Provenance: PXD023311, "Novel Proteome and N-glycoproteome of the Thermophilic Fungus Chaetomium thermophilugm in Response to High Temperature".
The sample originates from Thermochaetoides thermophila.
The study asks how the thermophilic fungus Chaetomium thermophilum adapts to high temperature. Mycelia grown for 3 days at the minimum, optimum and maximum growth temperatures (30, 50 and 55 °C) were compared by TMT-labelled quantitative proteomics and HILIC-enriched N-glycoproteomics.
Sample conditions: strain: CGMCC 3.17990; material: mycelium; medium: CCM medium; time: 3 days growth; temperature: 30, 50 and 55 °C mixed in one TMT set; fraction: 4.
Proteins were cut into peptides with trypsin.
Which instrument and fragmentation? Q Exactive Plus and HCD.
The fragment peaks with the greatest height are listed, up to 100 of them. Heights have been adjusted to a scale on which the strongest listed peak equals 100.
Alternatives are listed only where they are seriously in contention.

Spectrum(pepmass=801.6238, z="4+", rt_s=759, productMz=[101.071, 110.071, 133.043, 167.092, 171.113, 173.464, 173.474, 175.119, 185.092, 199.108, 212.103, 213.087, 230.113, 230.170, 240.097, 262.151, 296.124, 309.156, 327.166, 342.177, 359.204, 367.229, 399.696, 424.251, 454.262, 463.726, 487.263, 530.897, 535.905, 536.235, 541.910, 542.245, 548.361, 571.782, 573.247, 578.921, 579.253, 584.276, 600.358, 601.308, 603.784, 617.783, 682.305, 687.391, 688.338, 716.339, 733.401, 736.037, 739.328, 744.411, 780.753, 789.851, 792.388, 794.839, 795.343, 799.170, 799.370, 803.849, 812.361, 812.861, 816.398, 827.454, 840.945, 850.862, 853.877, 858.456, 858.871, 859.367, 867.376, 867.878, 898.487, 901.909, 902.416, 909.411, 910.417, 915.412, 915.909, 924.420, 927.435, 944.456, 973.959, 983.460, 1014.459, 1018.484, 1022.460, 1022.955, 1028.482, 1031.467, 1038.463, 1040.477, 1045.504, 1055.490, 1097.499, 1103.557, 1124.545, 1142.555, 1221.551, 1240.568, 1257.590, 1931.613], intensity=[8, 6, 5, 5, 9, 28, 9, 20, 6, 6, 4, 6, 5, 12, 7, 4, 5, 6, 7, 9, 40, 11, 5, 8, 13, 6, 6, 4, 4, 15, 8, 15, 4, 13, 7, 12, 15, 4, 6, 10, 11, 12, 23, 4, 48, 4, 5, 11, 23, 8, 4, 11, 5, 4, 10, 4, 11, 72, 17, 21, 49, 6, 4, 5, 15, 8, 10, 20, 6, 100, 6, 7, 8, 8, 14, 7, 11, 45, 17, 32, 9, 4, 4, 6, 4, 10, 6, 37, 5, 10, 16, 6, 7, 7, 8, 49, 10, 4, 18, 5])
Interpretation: (+229.16)-HSPC(+57.02)SQNH(+57.02)ENEQLVDPTQQSNQPSR, likely, 70%
Neutral mass: 3202.466 Da
Peak identities:
imm(Q) 101.071
imm(H) 110.071
imm(C(cam)) 133.043
int PT-CO 171.113
y1 175.119
int SP 185.092
int PT 199.108
int TQ-H2O 212.103
int DP 213.087
int TQ 230.113
tag ion 230.170
y2 262.151
int PTQ-H2O 309.156
int PTQ 327.166
y3-NH3 342.177
y3 359.204
b1 367.229
b5++ 399.696
b2 454.262
b6++ 463.726
y4 487.263
b11+++ 536.235
y10++ 571.782
b12+++ 578.921
b12+++ isotope 579.253
y5-NH3 584.276
y5 601.308
b8++ 617.783
b9++ 682.305
y6 688.338
b10++ 739.328
b11-H2O++ 794.839
b11-NH3++ 795.343
y7-NH3 799.370
b11++ 803.849
y7 816.398
b12-H2O++ 858.871
b12-NH3++ 859.367
b12++ 867.878
b6-NH3 909.411
b13-H2O++ 915.412
b13-NH3++ 915.909
b13++ 924.420
y8-NH3 927.435
y8 944.456
b14++ 973.959
b15-NH3++ 1022.955
y9-NH3 1028.482
b15++ 1031.467
b7 1040.477
y9 1045.504
y10-H2O 1124.545
y10 1142.555
y11-NH3 1240.568
y11 1257.590